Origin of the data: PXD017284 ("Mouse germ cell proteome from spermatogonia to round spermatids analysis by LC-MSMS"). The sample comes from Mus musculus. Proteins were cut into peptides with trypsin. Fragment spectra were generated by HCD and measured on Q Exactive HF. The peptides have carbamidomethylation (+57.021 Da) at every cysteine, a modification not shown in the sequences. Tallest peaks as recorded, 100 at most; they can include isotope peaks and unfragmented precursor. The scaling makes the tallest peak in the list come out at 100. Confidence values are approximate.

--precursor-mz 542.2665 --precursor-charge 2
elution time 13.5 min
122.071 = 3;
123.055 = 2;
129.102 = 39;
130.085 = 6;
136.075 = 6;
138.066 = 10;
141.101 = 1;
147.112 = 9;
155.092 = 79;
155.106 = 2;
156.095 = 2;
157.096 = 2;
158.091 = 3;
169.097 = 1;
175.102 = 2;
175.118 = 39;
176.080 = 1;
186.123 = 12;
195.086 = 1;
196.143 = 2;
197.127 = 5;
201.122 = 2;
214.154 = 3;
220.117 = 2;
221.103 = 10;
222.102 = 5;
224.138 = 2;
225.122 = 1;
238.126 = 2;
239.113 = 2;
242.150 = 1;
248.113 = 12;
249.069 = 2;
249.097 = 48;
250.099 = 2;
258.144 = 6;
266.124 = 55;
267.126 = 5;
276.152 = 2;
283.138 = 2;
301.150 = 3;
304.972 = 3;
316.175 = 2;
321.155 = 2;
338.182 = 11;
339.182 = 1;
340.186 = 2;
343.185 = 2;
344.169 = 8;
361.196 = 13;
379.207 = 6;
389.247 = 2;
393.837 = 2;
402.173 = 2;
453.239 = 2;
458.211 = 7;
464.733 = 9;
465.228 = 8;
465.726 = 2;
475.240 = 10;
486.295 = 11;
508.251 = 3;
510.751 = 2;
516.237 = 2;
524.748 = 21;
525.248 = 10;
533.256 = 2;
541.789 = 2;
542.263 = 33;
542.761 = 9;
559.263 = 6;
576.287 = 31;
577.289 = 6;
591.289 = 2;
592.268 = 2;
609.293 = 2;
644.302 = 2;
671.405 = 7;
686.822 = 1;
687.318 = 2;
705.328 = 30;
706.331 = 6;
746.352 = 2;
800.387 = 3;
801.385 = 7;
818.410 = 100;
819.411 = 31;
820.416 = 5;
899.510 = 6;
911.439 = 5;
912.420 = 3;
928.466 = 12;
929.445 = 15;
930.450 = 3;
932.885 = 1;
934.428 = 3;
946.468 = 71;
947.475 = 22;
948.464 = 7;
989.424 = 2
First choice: HQLETHYR [99%]
PTMs: none | Chemical formula: C47H70N16O14 | Precursor error: -6.7 ppm | Intensity explained: 64% | Backbone bonds with an ion: 7 of 7 | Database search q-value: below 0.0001 | Source protein: Zinc finger and BTB domain containing 16 (Zbtb16, Q3UQ17) | Position in protein: 587-594 | Residues whose order the peaks leave open: none
Ion assignments:
ion	m/z
immonium Y	136.075
y1-NH3	158.091
y1	175.118
internal-QL-CO	214.154
internal-TH-H2O	221.103
a2	238.126
internal-TH	239.113
internal-QL	242.150
b2-H2O	248.113
b2-NH3	249.097
b2-NH3 iso1	250.099
b2	266.124
b2 iso1	267.126
y2-NH3	321.155
y2	338.182
y2 iso1	339.182
b3-H2O	361.196
b3	379.207
internal-THY	402.173
y3-NH3	458.211
y7-H2O 2+	464.733
y7-NH3 2+	465.228
y7-NH3 2+ iso1	465.726
y3	475.240
b4	508.251
parent-H2O 2+	533.256
y4-NH3	559.263
y4	576.287
y4 iso1	577.289
b5-H2O	591.289
b5-NH3	592.268
b5	609.293
y5-H2O	687.318
y5	705.328
y5 iso1	706.331
b6	746.352
y6-NH3	801.385
y6	818.410
y6 iso1	819.411
y6 iso2	820.416
y7-H2O	928.466
y7-NH3	929.445
y7-NH3 iso1	930.450
y7	946.468
y7 iso1	947.475